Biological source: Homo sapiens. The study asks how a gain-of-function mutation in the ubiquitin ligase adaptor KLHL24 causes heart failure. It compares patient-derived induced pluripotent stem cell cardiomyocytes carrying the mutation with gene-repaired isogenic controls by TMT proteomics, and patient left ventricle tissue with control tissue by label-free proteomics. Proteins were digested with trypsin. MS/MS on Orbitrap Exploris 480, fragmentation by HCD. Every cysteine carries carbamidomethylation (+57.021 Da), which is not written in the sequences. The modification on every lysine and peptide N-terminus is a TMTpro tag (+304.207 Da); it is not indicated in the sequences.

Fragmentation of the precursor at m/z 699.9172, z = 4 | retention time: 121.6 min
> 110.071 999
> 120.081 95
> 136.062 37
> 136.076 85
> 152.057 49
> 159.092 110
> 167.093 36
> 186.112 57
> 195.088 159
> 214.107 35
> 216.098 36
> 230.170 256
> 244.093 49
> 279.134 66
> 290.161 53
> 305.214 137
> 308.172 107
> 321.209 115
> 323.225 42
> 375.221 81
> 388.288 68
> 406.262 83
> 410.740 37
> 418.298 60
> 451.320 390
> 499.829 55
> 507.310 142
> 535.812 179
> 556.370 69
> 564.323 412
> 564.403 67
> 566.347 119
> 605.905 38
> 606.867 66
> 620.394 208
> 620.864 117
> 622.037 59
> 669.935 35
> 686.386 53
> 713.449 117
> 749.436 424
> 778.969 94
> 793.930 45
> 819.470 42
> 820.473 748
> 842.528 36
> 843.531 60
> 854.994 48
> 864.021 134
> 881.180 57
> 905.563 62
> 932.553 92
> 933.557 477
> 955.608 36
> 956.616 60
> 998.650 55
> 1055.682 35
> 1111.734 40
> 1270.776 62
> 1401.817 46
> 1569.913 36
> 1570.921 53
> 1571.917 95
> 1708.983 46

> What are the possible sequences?
TTIEAIHGLMSQVIKDK (0.99)

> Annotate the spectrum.
451.320 y1
566.347 y2
998.650 y3
499.829 y3++
1111.734 y4
556.370 y4++
605.905 y5++
669.935 y6++
713.449 y7++
778.969 y8++
864.021 y10++
932.553 y11++
622.037 y11+++
406.262 b1
507.310 b2
620.394 b3
749.436 b4
820.473 b5
933.557 b6
535.812 b7++
564.323 b8++
620.864 b9++
686.386 b10++
793.930 b12++
905.563 a6
167.093 int HG-CO
195.088 int HG
216.098 int SQ
308.172 int IHG
110.071 imm. H
305.214 whole tag

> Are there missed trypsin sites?
No cut occurred after K15, so the count is 1.

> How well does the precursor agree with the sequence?
Expected m/z 699.9173; deviation -0.1 ppm.